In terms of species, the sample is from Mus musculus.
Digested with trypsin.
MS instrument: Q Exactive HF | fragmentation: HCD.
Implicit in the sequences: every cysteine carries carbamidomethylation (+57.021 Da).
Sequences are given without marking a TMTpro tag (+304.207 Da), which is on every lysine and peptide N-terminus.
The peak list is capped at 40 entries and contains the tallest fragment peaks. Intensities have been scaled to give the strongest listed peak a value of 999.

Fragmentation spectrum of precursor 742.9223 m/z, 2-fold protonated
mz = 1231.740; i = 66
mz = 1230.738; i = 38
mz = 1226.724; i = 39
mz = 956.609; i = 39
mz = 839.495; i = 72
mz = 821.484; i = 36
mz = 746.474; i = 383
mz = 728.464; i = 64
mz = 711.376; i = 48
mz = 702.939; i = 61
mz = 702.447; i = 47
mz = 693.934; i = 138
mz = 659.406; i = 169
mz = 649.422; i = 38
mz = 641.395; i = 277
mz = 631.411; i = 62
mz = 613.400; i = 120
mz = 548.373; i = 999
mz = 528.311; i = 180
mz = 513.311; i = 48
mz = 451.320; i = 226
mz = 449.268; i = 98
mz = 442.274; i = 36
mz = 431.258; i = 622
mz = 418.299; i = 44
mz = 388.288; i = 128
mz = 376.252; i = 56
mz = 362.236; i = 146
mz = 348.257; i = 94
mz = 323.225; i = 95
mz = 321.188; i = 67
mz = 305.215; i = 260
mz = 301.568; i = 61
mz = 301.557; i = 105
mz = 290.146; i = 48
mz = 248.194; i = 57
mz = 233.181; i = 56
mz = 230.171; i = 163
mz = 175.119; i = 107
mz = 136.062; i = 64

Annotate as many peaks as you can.
451.32 is y1 +K, 548.37 is y2 +P, 649.42 is y3 +T, 746.47 is y4 +P, 956.61 is y6 +PL, 362.24 is b1 +G, 631.41 is y3-H2O, 728.46 is y4-H2O, 431.26 is b2-H3PO4, 528.31 is b3-H3PO4, 641.40 is b4-H3PO4, 839.50 is b6-H3PO4, 693.93 is precursor-H3PO4²⁺, 305.22 is intact tag

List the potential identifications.
GS(ph)PLPTPK (prob. 99%)

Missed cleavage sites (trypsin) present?
No, none.

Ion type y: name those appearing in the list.
y1, y2, y3, y4 and y6.